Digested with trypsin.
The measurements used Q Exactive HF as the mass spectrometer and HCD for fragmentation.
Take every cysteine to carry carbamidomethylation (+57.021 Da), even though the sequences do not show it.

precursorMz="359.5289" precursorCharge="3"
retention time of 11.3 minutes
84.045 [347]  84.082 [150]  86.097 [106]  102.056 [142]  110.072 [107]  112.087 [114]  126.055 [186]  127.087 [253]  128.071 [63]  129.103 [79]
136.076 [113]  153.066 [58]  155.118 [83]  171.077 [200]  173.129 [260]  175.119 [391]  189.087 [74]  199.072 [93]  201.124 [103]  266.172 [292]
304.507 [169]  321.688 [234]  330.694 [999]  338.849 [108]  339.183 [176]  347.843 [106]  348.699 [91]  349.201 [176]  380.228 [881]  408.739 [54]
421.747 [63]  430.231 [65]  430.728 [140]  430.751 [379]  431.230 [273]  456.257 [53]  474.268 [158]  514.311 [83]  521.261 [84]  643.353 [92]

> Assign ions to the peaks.
330.694 is y(5)^2; 380.228 is y(6)^2; 175.119 is y(1); 430.751 is y(7)^2; 84.045 is imm(E-H2O); 266.172 is y(4)^2; 173.129 is int(TV-CO); 321.688 is y(5)-H2O^2; 474.268 is y(8)^2; 102.056 is a(1); 112.087 is imm(R-NH3); 86.097 is imm(L/I); 201.124 is int(TV); 199.072 is b(2)-H2O; 643.353 is y(5)-NH3; 514.311 is y(4)-NH3; 189.087 is a(2); 421.747 is y(7)-H2O^2

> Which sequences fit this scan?
1. ESTVESIRR [near certain]

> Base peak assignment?
m/z 330.694 is labelled y(5)^2, which refers to the last 5 residues (ESIRR), charge 2+.

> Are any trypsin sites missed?
The count is 1, after R8.

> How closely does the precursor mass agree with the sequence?
Calculated m/z 359.5280 implies an error of +2.5 ppm.

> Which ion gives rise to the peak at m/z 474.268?
mz=474.268; ion=y(8)^2; description=the last 8 residues (STVESIRR), charge 2+